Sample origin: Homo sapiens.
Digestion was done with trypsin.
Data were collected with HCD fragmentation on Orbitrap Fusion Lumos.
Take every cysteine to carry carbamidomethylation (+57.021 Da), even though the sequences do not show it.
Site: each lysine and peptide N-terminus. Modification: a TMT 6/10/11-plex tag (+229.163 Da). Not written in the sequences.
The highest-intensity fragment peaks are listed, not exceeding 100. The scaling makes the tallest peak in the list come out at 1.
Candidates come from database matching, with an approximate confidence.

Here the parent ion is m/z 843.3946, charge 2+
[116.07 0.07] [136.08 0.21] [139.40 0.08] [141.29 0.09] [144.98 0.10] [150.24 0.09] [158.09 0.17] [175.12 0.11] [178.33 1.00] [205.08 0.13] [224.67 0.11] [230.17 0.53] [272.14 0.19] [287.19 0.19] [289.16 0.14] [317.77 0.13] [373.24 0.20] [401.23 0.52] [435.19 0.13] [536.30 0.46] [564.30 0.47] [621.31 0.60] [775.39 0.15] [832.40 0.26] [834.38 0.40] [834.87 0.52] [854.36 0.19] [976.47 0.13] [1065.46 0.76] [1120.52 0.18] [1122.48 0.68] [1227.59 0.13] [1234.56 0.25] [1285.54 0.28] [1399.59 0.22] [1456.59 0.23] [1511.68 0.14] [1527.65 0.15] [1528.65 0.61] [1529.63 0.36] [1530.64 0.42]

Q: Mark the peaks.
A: 175.12 is y1 +R, 289.16 is y3 +GG, 1065.46 is y13, 1122.48 is y14 +G, 1285.54 is y15 +Y, 1399.59 is y16 +N, 287.19 is b1 +G, 401.23 is b2 +N, 564.30 is b3 +Y, 621.31 is b4 +G, 775.39 is b6 +PG, 832.40 is b7 +G, 976.47 is b9 +SG, 1120.52 is b11 +GS, 1234.56 is b13 +GG, 1511.68 is b16 +YGG, 158.09 is y1-NH3, 272.14 is y3-NH3, 435.19 is y4-NH3, 373.24 is a2, 536.30 is a3, 834.38 is prec-H2O²⁺, 834.87 is prec-NH3²⁺, 136.08 is Imm-Y, 230.17 is intact tag

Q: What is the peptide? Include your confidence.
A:
1) GNYGPGGSGGSGGYGGR (99%)

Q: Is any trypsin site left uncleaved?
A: None present.